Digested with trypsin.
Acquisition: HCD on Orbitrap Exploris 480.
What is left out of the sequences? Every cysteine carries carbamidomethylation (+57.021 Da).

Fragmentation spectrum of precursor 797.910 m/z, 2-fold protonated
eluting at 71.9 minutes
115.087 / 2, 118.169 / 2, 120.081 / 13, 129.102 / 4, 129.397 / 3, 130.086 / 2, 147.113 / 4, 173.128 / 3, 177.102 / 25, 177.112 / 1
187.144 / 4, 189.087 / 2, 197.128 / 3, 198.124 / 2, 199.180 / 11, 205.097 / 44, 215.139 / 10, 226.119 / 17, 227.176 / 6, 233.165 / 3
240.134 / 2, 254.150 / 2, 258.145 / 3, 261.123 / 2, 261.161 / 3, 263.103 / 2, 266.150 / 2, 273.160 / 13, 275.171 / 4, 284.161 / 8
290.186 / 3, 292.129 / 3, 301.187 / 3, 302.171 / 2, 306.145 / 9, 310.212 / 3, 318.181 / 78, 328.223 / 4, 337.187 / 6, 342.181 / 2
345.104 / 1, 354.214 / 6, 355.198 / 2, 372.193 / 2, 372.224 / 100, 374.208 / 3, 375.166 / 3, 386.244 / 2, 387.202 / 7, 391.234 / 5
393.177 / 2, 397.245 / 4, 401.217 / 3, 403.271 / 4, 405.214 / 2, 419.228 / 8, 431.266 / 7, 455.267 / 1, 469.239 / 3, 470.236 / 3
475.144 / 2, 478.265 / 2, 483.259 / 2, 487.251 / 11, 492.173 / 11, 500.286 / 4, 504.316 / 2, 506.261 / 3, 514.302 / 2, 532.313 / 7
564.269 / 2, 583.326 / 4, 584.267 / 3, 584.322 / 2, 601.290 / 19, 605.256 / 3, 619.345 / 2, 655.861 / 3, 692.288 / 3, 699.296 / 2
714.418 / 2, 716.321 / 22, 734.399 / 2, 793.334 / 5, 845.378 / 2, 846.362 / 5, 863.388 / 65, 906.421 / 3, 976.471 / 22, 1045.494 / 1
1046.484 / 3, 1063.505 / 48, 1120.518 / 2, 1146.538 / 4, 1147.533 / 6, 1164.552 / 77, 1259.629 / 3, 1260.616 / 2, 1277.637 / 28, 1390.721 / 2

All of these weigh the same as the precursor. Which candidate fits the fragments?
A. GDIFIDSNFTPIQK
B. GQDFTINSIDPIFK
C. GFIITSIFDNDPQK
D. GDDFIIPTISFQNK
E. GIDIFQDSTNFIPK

Option C.

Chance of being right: 99%
Peak identities: {"147.11": "y1", "275.17": "y2", "372.22": "y3", "487.25": "y4", "601.29": "y5", "716.32": "y6", "863.39": "y7", "976.47": "y8", "1063.51": "y9", "1164.55": "y10", "1277.64": "y11", "1390.72": "y12", "205.10": "b2", "318.18": "b3", "431.27": "b4", "532.31": "b5", "619.35": "b6", "129.10": "y1-H2O", "130.09": "y1-NH3", "258.15": "y2-NH3", "354.21": "y3-H2O", "355.20": "y3-NH3", "469.24": "y4-H2O", "584.27": "y5-NH3", "699.30": "y6-NH3", "845.38": "y7-H2O", "846.36": "y7-NH3", "1045.49": "y9-H2O", "1046.48": "y9-NH3", "1146.54": "y10-H2O", "1147.53": "y10-NH3", "1259.63": "y11-H2O", "1260.62": "y11-NH3", "514.30": "b5-H2O", "714.42": "b7-H2O", "177.10": "a2", "290.19": "a3", "403.27": "a4", "504.32": "a5", "187.14": "int IT-CO", "189.09": "int TS", "197.13": "int IT-H2O", "198.12": "int PQ-CO", "199.18": "int II-CO", "215.14": "int IT", "226.12": "int PQ", "227.18": "int II", "233.17": "int FI-CO", "261.16": "int FI", "263.10": "int FD", "284.16": "int ITS-H2O", "302.17": "int ITS", "310.21": "int IIT-H2O", "328.22": "int IIT", "345.10": "int DND", "492.17": "int FDND", "120.08": "immonium F"}